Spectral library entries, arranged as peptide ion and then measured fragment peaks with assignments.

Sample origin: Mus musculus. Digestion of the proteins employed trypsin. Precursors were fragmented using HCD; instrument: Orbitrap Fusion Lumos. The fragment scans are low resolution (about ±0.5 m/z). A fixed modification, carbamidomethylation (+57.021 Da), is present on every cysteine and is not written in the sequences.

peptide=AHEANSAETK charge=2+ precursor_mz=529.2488
mz 110.06 intens 0.07 H immonium
mz 129.10 intens 0.16 y1-H2O
mz 147.16 intens 0.14 y1
mz 166.19 intens 0.08
mz 175.15 intens 0.08
mz 181.16 intens 0.19 a2
mz 192.14 intens 0.22
mz 209.11 intens 0.94 b2
mz 210.13 intens 0.08
mz 230.09 intens 0.06 y2-H2O
mz 248.12 intens 0.30 y2
mz 338.12 intens 0.31 b3
mz 341.25 intens 0.06
mz 359.15 intens 0.07 y3-H2O
mz 366.16 intens 0.06
mz 377.21 intens 0.07 y3
mz 399.29 intens 0.09
mz 405.85 intens 0.07
mz 408.27 intens 0.10
mz 409.16 intens 0.09 b4
mz 415.13 intens 0.09
mz 416.35 intens 0.07
mz 424.16 intens 0.06
mz 426.47 intens 0.06
mz 431.20 intens 0.09 y4-NH3
mz 432.97 intens 0.07
mz 442.04 intens 0.06
mz 444.31 intens 0.18
mz 445.26 intens 0.31
mz 446.61 intens 0.08
mz 448.01 intens 0.09
mz 450.73 intens 0.10
mz 455.41 intens 0.06
mz 456.28 intens 0.09 b9²⁺
mz 456.91 intens 0.09
mz 463.94 intens 0.08
mz 465.26 intens 0.68
mz 466.21 intens 0.14
mz 468.11 intens 0.12
mz 469.28 intens 0.06
mz 472.32 intens 0.06
mz 484.31 intens 0.13
mz 485.24 intens 0.07
mz 487.17 intens 0.07
mz 493.84 intens 0.85 y9²⁺
mz 499.01 intens 0.12
mz 499.85 intens 0.07
mz 502.32 intens 0.06
mz 507.67 intens 0.06
mz 511.21 intens 0.26
mz 511.93 intens 0.48
mz 519.56 intens 0.08
mz 520.43 intens 0.64 precursor-H2O²⁺
mz 521.25 intens 0.15
mz 523.35 intens 0.13 b5
mz 649.28 intens 0.10 y6
mz 681.16 intens 0.07 b7
mz 720.29 intens 0.36 y7
mz 721.27 intens 0.09 y7 13C
mz 739.17 intens 0.07
mz 810.35 intens 0.20 b8
mz 831.35 intens 0.11 y8-H2O
mz 849.37 intens 1.00 y8
mz 850.34 intens 0.35 y8 13C
Confidence: 99%

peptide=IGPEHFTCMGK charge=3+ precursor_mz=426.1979
mz 110.10 intens 0.76 H immonium
mz 120.07 intens 0.48 F immonium
mz 127.09 intens 0.13
mz 129.10 intens 0.25 y1-H2O
mz 130.10 intens 0.11
mz 136.13 intens 0.33
mz 143.10 intens 0.09 a2
mz 147.12 intens 0.17 y1
mz 155.09 intens 0.10
mz 157.14 intens 0.10
mz 171.13 intens 0.14 b2
mz 175.14 intens 0.32
mz 187.15 intens 0.10
mz 204.15 intens 0.19 y2
mz 223.21 intens 0.50
mz 232.15 intens 0.14
mz 244.05 intens 0.09
mz 249.50 intens 0.26
mz 251.11 intens 0.47
mz 267.20 intens 0.12
mz 288.22 intens 0.11
mz 306.38 intens 0.11
mz 335.16 intens 0.10 y3
mz 361.20 intens 0.22
mz 362.30 intens 0.09
mz 369.97 intens 0.10
mz 375.21 intens 0.22
mz 408.28 intens 0.18
mz 416.95 intens 0.17
mz 440.84 intens 0.31 y7²⁺
mz 446.22 intens 0.22
mz 464.19 intens 0.13
mz 472.31 intens 0.14
mz 495.19 intens 0.10 y4
mz 496.31 intens 0.14
mz 498.22 intens 0.26
mz 499.19 intens 0.12
mz 516.30 intens 0.12
mz 517.25 intens 0.15
mz 534.94 intens 0.17
mz 553.84 intens 0.23 y9²⁺
mz 563.25 intens 0.15
mz 573.34 intens 0.12
mz 581.32 intens 0.12
mz 582.43 intens 1.00 y10²⁺
mz 583.31 intens 0.18
mz 593.33 intens 0.23
mz 596.24 intens 0.20 y5
mz 597.25 intens 0.09 y5 13C
mz 600.36 intens 0.78
mz 601.30 intens 0.38
mz 602.23 intens 0.12
mz 611.30 intens 0.16
mz 630.31 intens 0.12
mz 686.36 intens 0.10
mz 687.34 intens 0.33
mz 688.35 intens 0.09
mz 713.43 intens 0.53
mz 714.38 intens 0.28
mz 731.27 intens 0.11
mz 743.23 intens 0.28 y6
mz 744.23 intens 0.13 y6 13C
mz 878.36 intens 0.13
mz 880.33 intens 0.19 y7
Confidence: 99%